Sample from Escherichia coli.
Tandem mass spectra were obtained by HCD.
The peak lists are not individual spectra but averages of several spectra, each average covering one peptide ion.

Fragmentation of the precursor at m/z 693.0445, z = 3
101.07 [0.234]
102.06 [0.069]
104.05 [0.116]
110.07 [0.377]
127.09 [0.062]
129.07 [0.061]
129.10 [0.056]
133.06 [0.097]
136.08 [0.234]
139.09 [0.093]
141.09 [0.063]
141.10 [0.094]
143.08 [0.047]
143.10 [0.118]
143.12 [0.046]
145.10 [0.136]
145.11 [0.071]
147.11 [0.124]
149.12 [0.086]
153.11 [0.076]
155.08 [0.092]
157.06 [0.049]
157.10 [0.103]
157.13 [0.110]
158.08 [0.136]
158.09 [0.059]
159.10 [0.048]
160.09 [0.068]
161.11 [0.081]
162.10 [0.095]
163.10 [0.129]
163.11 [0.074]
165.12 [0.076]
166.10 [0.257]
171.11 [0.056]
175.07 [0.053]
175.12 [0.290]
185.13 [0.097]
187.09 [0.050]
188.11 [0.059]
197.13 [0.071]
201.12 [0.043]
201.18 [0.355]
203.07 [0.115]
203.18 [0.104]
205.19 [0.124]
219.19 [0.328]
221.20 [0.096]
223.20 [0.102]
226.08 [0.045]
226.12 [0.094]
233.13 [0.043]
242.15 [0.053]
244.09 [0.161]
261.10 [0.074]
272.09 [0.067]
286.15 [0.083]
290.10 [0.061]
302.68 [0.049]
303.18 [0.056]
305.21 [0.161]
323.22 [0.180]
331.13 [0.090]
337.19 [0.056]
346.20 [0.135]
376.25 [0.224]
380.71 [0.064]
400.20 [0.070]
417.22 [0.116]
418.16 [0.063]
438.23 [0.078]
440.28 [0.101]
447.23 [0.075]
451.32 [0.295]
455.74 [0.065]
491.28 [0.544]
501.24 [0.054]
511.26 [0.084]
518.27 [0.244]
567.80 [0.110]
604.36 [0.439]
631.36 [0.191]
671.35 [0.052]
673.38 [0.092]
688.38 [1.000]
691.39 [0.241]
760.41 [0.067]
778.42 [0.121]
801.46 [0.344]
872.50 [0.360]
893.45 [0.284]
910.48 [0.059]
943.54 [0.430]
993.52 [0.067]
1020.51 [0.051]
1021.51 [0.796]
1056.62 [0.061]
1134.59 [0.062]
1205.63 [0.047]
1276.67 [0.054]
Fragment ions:
imm Q: 101.07
AA internal: 143.08
IG-CO internal: 143.12
SS-H2O internal: 157.06
IA-CO internal: 157.13
y(1)-NH3+: 158.09
IG internal: 171.11
SS internal: 175.07
y(1)+: 175.12
IA internal: 185.13
IS internal: 201.12
SD internal: 203.07
QI internal: 242.15
DQ internal: 244.09
SSD-H2O internal: 272.09
y(2)-NH3+: 286.15
SSD internal: 290.10
y(2)+: 303.18
whole tag: 305.21
SDQ internal: 331.13
b(1)+: 376.25
y(3)-NH3+: 400.20
y(3)+: 417.22
SSDQ internal: 418.16
b(2)+: 491.28
y(4)-NH3+: 501.24
y(4)+: 518.27
b(3)+: 604.36
y(5)+: 631.36
y(6)-NH3+: 671.35
b(4)-H2O+: 673.38
y(6)+: 688.38
b(4)+: 691.39
b(5)-H2O+: 760.41
b(5)+: 778.42
y(7)+: 801.46
y(8)+: 872.50
b(6)+: 893.45
y(9)+: 943.54
a(7)+: 993.52
b(7)+: 1021.51
y(10)+: 1056.62
b(8)+: 1134.59
b(9)+: 1205.63
b(10)+: 1276.67
Putative peptide: (itraq8)-ADISSDQIAAIGITNQR
Confidence: firm
Molecular formula: C80[13C]7H149N26[15N]O31
Calculated mass: 2076.1118 Da
Intensity explained: 57%
From protein: Glycerol kinase (glpK, P0A6F3)
Taxon: Escherichia coli
Order not fixed by the main ion series: none